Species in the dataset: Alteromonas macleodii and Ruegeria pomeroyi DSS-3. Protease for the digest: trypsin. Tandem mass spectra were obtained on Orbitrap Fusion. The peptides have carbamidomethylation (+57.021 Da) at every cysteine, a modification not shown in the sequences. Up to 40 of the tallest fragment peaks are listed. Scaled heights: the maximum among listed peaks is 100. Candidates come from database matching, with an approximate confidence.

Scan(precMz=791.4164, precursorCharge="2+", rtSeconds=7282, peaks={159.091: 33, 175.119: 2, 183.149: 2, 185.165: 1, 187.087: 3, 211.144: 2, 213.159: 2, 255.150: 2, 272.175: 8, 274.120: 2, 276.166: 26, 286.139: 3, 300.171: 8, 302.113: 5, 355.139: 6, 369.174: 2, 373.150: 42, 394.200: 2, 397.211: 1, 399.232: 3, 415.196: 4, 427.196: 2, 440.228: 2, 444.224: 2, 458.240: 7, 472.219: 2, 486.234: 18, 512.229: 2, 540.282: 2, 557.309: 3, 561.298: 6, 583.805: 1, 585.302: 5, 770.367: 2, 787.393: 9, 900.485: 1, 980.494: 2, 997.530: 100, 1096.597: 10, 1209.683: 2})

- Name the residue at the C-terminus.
  Arginine, written R.

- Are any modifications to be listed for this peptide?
  No, none to report.

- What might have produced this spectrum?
  #1 ADWLVPLPEGLDTR (prob. 99%)

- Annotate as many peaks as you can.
  159.091 = imm W, 175.119 = y1, 183.149 = internal-PL-CO, 185.165 = internal-LV-CO, 211.144 = internal-PL, 213.159 = internal-LV, 272.175 = internal-WL-CO, 274.120 = internal-DW-CO, 276.166 = y2, 286.139 = internal-GLD, 300.171 = internal-WL, 302.113 = internal-DW, 355.139 = b3-H2O, 373.150 = b3, 394.200 = y7^2+, 415.196 = internal-DWL, 458.240 = a4, 486.234 = b4, 557.309 = a5, 561.298 = y5, 585.302 = b5, 770.367 = y7-NH3, 787.393 = y7, 900.485 = y8, 980.494 = y9-NH3, 997.530 = y9, 1096.597 = y10, 1209.683 = y11